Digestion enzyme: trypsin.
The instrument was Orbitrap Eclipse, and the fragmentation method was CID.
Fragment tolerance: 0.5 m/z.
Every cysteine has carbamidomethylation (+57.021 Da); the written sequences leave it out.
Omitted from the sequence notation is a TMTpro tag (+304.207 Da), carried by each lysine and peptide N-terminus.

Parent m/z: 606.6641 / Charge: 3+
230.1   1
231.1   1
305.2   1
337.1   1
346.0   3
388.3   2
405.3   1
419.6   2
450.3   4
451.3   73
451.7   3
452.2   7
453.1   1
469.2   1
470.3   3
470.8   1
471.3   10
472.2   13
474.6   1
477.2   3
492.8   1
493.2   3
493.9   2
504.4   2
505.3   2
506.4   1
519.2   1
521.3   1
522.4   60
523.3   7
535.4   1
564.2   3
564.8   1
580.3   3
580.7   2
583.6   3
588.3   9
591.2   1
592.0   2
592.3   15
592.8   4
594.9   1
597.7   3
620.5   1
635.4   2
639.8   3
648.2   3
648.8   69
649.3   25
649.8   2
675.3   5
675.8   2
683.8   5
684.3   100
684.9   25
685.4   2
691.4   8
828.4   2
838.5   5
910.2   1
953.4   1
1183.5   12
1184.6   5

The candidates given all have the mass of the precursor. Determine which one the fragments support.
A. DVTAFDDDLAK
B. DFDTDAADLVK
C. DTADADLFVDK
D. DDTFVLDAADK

Option A: DVTAFDDDLAK. Compare the matched b and y ions: 10 for A, 1 for B, 4 for C and 4 for D.

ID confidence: 99%
Fragment assignments:
- y1, 451.3
- b6^2, 477.2
- y2, 522.4
- y2 13C, 523.3
- y7^2, 564.2
- a3 or b8^2, 592.3
- y3, 635.4
- b9-H2O^2, 639.8
- b9^2, 648.8
- b10-H2O^2, 675.3
- b10^2, 684.3
- b4, 691.4
- b5, 838.5
- b8, 1183.5
- b8 13C, 1184.6